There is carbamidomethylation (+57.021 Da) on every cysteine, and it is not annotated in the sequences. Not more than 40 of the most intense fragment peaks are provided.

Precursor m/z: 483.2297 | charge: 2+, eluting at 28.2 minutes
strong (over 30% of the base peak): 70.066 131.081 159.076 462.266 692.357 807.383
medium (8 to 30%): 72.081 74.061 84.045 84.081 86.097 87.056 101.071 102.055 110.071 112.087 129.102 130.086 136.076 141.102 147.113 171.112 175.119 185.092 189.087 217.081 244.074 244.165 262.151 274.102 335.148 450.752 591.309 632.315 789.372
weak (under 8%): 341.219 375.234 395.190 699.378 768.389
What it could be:
1. SADTQ(deam)SISR (almost certain, 99%)
Mods: deamidation on Q5
Molecular formula: C37H64N12O18
Share of listed intensity explained: 60%
Cleavages seen: 7 of 8
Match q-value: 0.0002
Source protein: Glycerol-3-phosphate dehydrogenase, mitochondrial (Gpd2, Q64521)
Observed mass: 964.445 Da
Order not shown by the fragments: S1-A2
Ion assignments: {"a2": 131.081, "b2": 159.076, "y7": 807.383, "y4": 462.266, "y6": 692.357, "y1": 175.119, "y5": 591.309, "imm L/I": 86.097, "imm T": 74.061, "b3": 274.102, "int(DT)": 217.081, "y2": 262.151, "y7-H2O": 789.372, "imm R-NH3": 112.087, "int(DT-CO)": 189.087, "y7-H2O 2+": 395.190, "y3": 375.234}

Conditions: Sample: Mus musculus. Sample details: genotype: wild type. Cleaved with trypsin. Recorded with HCD fragmentation (instrument: Q Exactive Plus).